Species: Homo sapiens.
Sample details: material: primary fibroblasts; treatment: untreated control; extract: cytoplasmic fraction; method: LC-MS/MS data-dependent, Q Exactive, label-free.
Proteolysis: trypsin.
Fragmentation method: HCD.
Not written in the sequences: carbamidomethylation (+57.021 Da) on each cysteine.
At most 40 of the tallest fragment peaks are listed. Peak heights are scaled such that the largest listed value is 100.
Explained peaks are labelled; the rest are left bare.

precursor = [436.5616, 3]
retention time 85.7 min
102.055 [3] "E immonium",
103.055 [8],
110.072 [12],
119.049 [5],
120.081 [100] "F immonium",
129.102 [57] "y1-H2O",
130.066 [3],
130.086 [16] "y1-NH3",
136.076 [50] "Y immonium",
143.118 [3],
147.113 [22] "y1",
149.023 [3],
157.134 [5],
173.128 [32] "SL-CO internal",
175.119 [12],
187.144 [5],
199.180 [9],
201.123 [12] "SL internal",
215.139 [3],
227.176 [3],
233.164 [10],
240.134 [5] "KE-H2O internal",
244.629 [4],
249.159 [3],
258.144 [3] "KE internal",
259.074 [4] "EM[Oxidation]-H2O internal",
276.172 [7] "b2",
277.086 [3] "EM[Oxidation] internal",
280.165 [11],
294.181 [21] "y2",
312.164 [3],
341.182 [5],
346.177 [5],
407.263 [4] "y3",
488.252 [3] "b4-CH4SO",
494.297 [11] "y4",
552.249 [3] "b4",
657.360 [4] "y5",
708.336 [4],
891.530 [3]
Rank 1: FKEM[Oxidation]VYSLFK
Chance of being right: 99%
Mods: oxidation on M4
Formula: C63H94N12O16S
Monoisotopic mass: 1306.6631 Da
Error: -0.1 ppm
Intensity explained: 75%
Cleavages seen: 7 of 9
From protein: Divergent protein kinase domain 1A (DIPK1A, Q5T7M9)
Location: 149-158